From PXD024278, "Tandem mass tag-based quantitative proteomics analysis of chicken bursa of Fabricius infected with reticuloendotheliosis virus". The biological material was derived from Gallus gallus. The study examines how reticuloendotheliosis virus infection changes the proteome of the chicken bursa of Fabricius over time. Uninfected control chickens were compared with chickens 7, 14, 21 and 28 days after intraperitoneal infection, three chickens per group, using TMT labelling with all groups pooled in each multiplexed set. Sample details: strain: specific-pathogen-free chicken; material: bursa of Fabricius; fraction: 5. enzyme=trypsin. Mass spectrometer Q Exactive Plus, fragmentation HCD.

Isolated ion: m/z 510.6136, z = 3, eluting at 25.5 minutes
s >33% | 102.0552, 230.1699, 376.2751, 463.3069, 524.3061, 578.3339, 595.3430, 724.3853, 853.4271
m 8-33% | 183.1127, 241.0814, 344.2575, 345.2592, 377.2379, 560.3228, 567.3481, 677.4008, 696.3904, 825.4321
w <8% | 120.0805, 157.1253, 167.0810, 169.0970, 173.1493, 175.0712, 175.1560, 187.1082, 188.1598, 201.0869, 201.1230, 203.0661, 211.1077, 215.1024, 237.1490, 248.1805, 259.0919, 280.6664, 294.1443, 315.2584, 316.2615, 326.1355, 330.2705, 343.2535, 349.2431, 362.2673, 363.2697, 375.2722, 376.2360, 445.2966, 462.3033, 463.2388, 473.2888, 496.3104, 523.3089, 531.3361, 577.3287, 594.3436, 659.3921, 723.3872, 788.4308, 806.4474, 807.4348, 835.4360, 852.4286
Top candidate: [+229.1629]-FFAEEVDSK[+229.1629] (confidence 99%)
Bonds covered: 8 of 8 | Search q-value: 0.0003
Peak labels: 376.28: y1, 463.31: y2, 578.33: y3, 677.40: y4, 806.45: y5, 377.24: b1, 524.31: b2, 595.34: b3, 724.39: b4, 853.43: b5, 445.30: y2-H2O, 560.32: y3-H2O, 280.67: y3-H2O 2+, 659.39: y4-H2O, 788.43: y5-H2O, 577.33: b3-H2O, 349.24: a1, 496.31: a2, 567.35: a3, 696.39: a4, 825.43: a5, 175.07: internal DS-CO, 187.11: internal VD-CO, 201.09: internal AE, 203.07: internal DS, 215.10: internal VD, 241.08: internal EE-H2O, 259.09: internal EE, 102.06: imm(E), 120.08: imm(F), 230.17: cleaved tag